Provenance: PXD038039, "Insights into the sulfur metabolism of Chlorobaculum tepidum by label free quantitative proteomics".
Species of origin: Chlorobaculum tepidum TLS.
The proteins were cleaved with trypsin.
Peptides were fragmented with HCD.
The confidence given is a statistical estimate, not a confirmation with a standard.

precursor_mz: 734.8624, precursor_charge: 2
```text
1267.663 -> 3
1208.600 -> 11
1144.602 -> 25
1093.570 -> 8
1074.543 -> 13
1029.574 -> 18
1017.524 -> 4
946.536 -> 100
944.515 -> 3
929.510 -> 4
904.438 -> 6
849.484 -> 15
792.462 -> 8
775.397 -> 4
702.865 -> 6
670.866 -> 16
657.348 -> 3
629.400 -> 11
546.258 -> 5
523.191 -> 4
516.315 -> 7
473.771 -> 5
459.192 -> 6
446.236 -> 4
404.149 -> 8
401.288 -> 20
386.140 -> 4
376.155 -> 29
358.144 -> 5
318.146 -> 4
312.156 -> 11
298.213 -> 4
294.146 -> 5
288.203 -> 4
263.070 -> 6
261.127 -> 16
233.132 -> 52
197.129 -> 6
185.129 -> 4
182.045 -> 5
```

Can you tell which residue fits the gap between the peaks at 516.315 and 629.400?
Gap of 113.085 observed, consistent with residue mass 113.084 for leucine or isoleucine (L/I).

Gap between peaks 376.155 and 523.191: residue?
A difference of 147.036 is observed; it matches methionine (M) with oxidation, residue mass 147.035.

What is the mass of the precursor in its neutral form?
1467.710 Da = 2 × (m/z − 1.00728).

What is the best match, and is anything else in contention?
M[Oxidation]IDM[Oxidation]PGYIDLLR (99%)

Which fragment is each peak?
946.54: y8
233.13: a2
376.16: b3
1144.60: y10-CH4SO
401.29: y3
1029.57: y9-CH4SO
261.13: b2
849.48: y7
312.16: b3-CH4SO
629.40: y5
1208.60: y10
792.46: y6
1093.57: y9
516.32: y4
702.87: parent-CH4SO 2+
197.13: b2-CH4SO
459.19: b4-CH4SO
263.07: internal-DM[Oxidation]
473.77: y8 2+
546.26: internal-PGYID
358.14: b3-H2O
929.51: y8-NH3
318.15: internal-PGY
288.20: y2
523.19: b4

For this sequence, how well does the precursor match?
Calculated m/z 734.8624 implies an error of 0.0 ppm.